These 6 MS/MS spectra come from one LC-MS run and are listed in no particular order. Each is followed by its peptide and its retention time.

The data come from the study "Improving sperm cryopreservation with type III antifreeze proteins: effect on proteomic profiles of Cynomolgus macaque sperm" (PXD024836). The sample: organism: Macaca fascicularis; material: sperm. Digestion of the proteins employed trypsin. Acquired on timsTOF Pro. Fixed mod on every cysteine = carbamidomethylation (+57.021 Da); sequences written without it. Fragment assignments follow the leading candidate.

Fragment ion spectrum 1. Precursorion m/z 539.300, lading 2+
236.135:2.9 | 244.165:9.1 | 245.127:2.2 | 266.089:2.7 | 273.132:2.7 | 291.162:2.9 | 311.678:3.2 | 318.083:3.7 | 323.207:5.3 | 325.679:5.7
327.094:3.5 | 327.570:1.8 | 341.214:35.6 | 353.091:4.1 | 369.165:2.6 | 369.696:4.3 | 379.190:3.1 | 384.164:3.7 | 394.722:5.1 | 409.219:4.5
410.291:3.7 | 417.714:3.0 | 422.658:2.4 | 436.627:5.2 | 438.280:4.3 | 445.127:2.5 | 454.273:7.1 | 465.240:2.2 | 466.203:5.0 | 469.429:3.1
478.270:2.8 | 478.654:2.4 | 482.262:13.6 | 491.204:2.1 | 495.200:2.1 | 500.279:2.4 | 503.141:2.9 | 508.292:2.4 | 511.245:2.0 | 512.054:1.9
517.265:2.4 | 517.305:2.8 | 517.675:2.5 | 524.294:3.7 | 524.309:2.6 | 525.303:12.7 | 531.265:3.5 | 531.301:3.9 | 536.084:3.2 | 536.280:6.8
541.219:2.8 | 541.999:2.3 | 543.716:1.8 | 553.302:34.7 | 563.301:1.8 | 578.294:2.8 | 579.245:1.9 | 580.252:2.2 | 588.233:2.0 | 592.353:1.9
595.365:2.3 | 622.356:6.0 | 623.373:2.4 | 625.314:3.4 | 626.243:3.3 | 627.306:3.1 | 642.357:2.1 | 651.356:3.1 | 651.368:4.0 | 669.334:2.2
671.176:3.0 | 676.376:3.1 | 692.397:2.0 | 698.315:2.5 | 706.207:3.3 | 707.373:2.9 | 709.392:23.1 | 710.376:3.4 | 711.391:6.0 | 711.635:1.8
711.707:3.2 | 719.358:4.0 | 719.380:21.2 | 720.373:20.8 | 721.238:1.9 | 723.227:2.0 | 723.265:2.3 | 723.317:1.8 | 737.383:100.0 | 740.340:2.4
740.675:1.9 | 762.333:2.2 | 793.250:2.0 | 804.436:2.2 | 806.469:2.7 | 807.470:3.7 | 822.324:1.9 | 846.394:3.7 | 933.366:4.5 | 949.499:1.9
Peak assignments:
y2+	244.165
y3+	341.214
y5+	525.303
y8+	806.469
b4+	482.262
b5+	553.302
b6++	325.679
b7+	737.383
y7-NH3+	692.397
b4-NH3+	465.240
b5-NH3+	536.280
b7-H2O+	719.380
a4+	454.273
a7+	709.392
internal-PSPP	379.190
internal-RPLA	438.280
Call: DRPLAPSPPK (0.98)
RT: 11.6 min

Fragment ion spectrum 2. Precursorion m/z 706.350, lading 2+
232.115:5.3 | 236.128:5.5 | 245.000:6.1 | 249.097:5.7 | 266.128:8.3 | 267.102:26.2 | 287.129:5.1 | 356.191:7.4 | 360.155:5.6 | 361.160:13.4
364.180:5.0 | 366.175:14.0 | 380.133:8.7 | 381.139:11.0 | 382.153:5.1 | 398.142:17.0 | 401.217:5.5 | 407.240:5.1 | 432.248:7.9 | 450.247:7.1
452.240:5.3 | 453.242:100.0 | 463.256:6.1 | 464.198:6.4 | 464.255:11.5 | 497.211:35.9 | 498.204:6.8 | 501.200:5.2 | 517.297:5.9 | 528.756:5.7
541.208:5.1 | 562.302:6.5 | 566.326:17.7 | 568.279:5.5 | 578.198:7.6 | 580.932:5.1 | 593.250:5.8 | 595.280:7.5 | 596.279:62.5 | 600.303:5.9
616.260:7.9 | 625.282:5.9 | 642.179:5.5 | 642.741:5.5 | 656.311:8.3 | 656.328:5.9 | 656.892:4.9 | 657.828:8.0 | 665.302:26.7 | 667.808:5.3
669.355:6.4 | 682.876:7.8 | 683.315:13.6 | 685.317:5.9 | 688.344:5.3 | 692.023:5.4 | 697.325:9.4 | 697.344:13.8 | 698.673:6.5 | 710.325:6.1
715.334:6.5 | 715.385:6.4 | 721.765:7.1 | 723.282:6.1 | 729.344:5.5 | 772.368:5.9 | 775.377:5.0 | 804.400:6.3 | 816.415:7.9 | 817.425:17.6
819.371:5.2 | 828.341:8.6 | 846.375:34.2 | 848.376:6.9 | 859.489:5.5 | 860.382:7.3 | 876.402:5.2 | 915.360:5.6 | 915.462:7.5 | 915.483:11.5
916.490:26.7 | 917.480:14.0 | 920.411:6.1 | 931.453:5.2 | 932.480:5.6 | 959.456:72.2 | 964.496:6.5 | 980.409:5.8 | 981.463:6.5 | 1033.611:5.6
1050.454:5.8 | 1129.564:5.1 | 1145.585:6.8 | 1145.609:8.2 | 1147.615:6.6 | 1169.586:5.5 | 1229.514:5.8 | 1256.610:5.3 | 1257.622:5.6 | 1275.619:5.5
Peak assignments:
y3+	356.191
y4+	453.242
y5+	566.326
y7+	816.415
y8+	915.483
y10+	1145.609
b2+	267.102
b3+	398.142
b4+	497.211
b5+	596.279
b6+	683.315
b7+	846.375
b8+	959.456
b9++	528.756
b10+	1169.586
b11+	1256.610
b2-H2O+	249.097
b3-H2O+	380.133
b6-H2O+	665.302
precursor-H2O++	697.344
internal-EMV	360.155
internal-SYL	364.180
b11+ 13C	1257.622
Call: HEMVVSYLPLSH (0.99)
RT: 39.9 min

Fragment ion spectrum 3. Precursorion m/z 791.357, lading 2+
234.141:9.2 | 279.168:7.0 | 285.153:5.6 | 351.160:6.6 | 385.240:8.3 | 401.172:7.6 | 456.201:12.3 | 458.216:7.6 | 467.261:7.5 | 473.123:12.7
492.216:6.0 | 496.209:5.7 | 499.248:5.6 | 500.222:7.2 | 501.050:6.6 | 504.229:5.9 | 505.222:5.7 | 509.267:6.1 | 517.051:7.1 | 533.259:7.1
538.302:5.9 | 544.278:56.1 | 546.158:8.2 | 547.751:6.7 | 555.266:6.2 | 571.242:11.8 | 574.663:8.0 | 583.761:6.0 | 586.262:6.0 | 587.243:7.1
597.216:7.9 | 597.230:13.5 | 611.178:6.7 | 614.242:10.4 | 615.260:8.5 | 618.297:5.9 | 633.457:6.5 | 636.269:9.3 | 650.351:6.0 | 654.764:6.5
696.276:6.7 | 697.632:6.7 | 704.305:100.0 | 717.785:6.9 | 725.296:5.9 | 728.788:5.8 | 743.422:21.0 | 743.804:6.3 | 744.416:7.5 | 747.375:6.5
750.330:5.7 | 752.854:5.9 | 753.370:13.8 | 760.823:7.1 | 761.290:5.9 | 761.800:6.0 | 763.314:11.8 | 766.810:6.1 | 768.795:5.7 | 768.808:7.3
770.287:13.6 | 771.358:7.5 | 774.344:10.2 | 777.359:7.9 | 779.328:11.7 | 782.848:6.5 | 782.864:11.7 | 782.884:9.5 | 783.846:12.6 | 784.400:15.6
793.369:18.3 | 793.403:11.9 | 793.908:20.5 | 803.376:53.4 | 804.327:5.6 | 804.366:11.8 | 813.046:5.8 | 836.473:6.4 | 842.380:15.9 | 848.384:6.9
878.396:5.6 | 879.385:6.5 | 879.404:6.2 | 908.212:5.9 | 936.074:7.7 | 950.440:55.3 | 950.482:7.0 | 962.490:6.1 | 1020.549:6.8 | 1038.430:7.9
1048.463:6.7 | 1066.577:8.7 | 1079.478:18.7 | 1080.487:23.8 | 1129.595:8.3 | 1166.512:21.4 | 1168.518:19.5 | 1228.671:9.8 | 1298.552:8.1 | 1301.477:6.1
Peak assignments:
y5+	544.278
y6+	704.305
y7+	803.376
y8+	950.440
y9+	1079.478
y10+	1166.512
y10++	583.761
b3+	285.153
b7+	779.328
b8+	878.396
b9+	1038.430
precursor-NH3++	782.848
b8+ 13C	879.404
y9+ 13C	1080.487
Call: GLNMSEFVCNPSAR (0.99)
RT: 41.3 min

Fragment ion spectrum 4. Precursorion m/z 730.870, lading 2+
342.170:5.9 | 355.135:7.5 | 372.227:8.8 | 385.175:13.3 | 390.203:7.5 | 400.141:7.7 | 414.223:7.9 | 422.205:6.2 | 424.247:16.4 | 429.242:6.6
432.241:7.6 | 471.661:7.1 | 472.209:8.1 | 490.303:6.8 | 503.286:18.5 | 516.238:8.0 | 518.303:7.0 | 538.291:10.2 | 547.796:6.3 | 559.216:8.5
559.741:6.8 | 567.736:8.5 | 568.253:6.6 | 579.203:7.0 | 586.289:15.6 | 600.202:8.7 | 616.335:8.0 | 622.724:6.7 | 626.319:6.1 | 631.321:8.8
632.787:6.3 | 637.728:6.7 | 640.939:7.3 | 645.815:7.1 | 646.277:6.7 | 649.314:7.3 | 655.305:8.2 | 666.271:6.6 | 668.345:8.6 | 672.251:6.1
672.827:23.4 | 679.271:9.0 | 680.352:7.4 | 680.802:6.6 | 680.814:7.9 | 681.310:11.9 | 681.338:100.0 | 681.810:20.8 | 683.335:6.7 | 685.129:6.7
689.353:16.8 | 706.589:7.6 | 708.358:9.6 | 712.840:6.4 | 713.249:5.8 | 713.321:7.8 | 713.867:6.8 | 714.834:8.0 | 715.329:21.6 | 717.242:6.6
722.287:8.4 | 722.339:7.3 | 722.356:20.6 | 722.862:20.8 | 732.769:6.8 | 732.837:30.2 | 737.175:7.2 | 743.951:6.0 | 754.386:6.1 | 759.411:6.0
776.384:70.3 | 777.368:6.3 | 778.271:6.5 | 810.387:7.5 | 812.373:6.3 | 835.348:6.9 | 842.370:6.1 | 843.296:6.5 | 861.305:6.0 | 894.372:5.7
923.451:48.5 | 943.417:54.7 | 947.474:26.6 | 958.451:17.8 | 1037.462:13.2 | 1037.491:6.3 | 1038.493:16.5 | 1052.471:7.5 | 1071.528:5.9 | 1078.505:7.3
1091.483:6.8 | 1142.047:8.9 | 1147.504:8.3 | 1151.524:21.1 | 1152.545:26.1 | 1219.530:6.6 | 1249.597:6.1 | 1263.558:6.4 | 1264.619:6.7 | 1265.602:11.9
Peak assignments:
y4+	503.286
y6+	689.353
y7+	776.384
y8+	923.451
y9+	1037.491
y10+	1151.524
y11+	1264.619
y12++	681.338
b4+	424.247
b5+	538.291
b9+	958.451
y12-NH3++	672.827
b6-NH3+	668.345
b7-H2O+	754.386
precursor-NH3++	722.356
internal-PLNNF	586.289
precursor-NH3++ 13C	722.862
Call: VPLNNFSADQVTR (0.99)
RT: 28.7 min

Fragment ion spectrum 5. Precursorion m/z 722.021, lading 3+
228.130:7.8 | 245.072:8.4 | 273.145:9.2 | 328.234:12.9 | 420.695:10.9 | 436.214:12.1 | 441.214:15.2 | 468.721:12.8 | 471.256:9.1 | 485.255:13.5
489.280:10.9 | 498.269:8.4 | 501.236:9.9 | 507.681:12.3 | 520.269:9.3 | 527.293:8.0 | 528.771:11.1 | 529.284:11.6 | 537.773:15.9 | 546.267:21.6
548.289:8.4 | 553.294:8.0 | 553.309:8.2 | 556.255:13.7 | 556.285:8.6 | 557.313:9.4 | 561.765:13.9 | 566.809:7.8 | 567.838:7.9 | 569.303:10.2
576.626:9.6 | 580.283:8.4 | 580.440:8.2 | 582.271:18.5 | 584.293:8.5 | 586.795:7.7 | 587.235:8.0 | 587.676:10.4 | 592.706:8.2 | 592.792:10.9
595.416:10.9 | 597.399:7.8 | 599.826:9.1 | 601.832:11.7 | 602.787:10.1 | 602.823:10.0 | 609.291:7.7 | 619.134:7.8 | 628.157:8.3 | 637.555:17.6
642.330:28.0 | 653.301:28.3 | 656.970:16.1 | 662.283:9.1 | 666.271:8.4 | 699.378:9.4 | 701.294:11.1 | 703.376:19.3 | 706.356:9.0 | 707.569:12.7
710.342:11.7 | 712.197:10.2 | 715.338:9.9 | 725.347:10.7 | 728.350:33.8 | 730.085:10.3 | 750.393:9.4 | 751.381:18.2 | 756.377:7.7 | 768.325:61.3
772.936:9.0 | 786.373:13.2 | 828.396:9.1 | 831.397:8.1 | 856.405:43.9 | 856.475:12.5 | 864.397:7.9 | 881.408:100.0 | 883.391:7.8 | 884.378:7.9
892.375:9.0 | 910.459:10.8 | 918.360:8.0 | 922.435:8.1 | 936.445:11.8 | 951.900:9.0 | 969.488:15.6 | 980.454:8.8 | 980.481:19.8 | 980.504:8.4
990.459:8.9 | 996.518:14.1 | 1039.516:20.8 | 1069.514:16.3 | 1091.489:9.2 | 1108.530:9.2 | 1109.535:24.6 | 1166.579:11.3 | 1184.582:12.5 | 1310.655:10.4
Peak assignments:
y4+	582.271
y5+	653.301
y6+	768.325
y7+	881.408
y7++	441.214
y8+	980.481
y9+	1108.530
b4+	471.256
b6+	728.350
b7+	856.405
b8+	969.488
b8++	485.255
b9++	528.771
b10+	1184.582
b10++	592.792
b11++	642.330
b13++	756.377
y7-NH3+	864.397
y9-NH3+	1091.489
y9-NH3++	546.267
b6-H2O+	710.342
b9-NH3+	1039.516
b10-H2O+	1166.579
b10-NH3++	584.293
b16-NH3++	922.435
a3+	328.234
internal-NL	228.130
Call: KNLDQEQLSQVLDAMFER (0.99)
RT: 70.8 min

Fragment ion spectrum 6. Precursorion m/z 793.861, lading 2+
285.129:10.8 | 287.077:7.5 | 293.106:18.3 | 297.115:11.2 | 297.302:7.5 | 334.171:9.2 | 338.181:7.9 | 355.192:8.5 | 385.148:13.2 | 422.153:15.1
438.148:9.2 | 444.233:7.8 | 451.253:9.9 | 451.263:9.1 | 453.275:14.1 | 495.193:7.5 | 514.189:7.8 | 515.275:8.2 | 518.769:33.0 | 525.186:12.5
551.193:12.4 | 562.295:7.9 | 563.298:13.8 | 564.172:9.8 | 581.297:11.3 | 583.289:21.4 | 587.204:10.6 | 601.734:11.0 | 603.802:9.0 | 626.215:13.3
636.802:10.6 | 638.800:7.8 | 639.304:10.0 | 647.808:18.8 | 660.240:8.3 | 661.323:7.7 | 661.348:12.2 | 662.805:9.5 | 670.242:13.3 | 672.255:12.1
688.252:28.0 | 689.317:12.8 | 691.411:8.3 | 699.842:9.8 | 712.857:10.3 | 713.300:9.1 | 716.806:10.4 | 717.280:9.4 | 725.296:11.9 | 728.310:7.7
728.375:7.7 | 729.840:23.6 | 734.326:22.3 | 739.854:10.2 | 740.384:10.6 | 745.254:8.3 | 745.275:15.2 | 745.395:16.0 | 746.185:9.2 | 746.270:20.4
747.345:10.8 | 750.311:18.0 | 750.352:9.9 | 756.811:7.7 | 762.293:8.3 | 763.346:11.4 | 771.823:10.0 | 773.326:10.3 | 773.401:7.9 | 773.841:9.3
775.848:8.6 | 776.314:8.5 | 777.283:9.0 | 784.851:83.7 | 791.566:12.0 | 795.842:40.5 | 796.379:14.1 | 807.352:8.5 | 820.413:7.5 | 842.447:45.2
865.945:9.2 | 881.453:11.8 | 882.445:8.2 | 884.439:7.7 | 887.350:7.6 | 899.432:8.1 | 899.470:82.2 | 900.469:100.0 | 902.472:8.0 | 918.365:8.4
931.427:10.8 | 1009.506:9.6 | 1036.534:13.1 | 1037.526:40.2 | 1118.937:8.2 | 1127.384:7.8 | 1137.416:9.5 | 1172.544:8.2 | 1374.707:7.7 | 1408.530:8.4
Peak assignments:
y2+	338.181
y3+	451.263
y5+	745.395
y6+	842.447
y7+	899.470
y8+	1036.534
y8++	518.769
y9++	583.289
y10++	647.808
b3+	422.153
b4+	551.193
b5+	688.252
b6+	745.275
b8++	495.193
y4-NH3+	581.297
y5-NH3+	728.375
y7-NH3+	882.445
y10-H2O++	638.800
y10-NH3++	639.304
b5-H2O+	670.242
a6+	717.280
precursor-H2O++	784.851
Call: EYEEHGPFFLYR (0.99)
RT: 49.0 min